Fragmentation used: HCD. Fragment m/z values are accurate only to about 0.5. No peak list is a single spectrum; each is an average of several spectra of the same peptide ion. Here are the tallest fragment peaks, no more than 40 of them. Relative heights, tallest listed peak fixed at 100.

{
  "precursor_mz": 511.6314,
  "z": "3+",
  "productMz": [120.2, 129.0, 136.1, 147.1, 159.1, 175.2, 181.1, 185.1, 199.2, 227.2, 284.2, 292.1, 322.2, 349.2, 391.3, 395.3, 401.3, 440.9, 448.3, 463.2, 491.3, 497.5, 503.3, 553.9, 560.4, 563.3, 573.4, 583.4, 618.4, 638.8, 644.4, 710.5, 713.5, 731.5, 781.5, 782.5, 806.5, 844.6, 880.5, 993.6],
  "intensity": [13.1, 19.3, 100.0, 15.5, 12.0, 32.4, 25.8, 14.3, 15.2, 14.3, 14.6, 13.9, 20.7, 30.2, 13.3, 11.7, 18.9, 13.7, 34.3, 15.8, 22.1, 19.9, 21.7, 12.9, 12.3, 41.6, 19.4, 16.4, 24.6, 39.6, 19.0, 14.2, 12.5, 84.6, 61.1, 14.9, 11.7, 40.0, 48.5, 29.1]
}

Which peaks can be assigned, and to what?
129.0 b2 | 136.1 immonium Y | 175.2 y1 | 391.3 y6 2+ | 440.9 y7 2+ | 497.5 y8 2+ | 503.3 y4 | 553.9 y9 2+ | 618.4 y5 | 638.8 y11 2+ | 781.5 y6 | 782.5 y6 M+1 | 880.5 y7 | 993.6 y8

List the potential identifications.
{"GAQGIILVYDVTKR": "99%"}

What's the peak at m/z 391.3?
You are looking at y6 2+ at m/z 391.3, which corresponds to the last 6 residues (YDVTKR), charge 2+.